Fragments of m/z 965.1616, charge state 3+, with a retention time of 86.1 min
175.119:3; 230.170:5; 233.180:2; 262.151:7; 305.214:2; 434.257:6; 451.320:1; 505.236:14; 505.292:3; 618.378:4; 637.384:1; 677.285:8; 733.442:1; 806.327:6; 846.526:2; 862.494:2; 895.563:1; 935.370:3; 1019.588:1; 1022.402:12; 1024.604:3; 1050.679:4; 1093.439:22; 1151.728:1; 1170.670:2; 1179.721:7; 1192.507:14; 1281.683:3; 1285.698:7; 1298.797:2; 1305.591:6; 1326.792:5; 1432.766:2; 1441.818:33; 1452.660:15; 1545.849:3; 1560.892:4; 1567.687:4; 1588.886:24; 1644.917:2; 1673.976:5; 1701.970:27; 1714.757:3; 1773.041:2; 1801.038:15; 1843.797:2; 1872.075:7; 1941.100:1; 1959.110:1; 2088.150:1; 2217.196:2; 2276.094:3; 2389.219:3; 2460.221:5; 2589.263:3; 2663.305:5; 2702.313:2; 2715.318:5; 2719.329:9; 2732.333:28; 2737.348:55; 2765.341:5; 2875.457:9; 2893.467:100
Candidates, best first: {"(+304.21)-EALK(+304.21)EFDFLVASEEGDNESR": "99%"}
Modifications: a TMTpro tag on the N-terminus and a TMTpro tag on K4
Mass error: -0.3 ppm
Intensity explained: 71%
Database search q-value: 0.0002
Measured neutral mass: 2892.463 Da
Residues whose order the peaks leave open: G15-D16, N17-E18
Annotated peaks: y1 175.119, y2 262.151, intact tag 305.214, b1 434.257, y4 505.236, b2 505.292, b3 618.378, y6 677.285, y7 806.327, y8 935.370, y9 1022.402, b4 1050.679, y10 1093.439, a5 1151.728, b5 1179.721, y11 1192.507, a6 1298.797, y12 1305.591, b6 1326.792, b7 1441.818, y13 1452.660, a8 1560.892, y14 1567.687, b8 1588.886, a9 1673.976, b9 1701.970, y15 1714.757, a10 1773.041, b10 1801.038, y16 1843.797, b11 1872.075, b12-H2O 1941.100, b12 1959.110, b13 2088.150, b14 2217.196, y17 2276.094, y19 2460.221, b19-NH3 2702.313, prec 2893.467

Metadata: Organism of origin: Rattus norvegicus. Sample conditions: material: hippocampus; time: young adult (8 weeks old at start); tmt mix: ethanol gavage and water gavage rats; fraction: 21. Proteolytic enzyme: trypsin. Instrument used: Q Exactive HF.